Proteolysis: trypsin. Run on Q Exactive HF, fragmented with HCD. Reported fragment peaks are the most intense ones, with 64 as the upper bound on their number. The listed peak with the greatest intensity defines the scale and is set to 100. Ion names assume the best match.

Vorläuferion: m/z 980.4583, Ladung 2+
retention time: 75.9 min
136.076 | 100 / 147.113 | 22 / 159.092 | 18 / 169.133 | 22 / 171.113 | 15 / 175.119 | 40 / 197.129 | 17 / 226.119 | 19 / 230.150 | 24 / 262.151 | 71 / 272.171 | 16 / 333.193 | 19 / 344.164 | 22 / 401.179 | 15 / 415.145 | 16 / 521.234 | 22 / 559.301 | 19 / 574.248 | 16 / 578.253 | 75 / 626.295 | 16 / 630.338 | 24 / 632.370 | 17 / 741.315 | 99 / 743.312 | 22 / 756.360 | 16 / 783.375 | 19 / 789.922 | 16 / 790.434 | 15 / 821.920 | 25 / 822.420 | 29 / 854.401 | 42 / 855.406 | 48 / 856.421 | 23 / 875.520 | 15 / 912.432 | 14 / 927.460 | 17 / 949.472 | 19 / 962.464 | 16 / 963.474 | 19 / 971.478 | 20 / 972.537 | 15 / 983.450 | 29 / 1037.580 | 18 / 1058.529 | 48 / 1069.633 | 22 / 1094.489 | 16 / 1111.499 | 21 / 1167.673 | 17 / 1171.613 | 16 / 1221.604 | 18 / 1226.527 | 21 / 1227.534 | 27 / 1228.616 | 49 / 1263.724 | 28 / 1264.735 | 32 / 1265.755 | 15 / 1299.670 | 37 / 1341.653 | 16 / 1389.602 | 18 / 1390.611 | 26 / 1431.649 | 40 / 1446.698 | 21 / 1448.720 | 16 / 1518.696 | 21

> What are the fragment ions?
y1: 147.11
b4: 415.15
y4: 559.30
y5: 630.34
y15-CH4SO 2+: 789.92
y15 2+: 821.92
y15 2+ isotope: 822.42
y9: 1058.53
y10: 1171.61
y12: 1299.67
y13: 1446.70

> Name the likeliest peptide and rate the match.
DSDPVM[Oxidation]AGIGEEIAHFQK
Reliability: 99%

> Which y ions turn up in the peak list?
y1, y4, y5, y9, y10, y12, y13 and y15.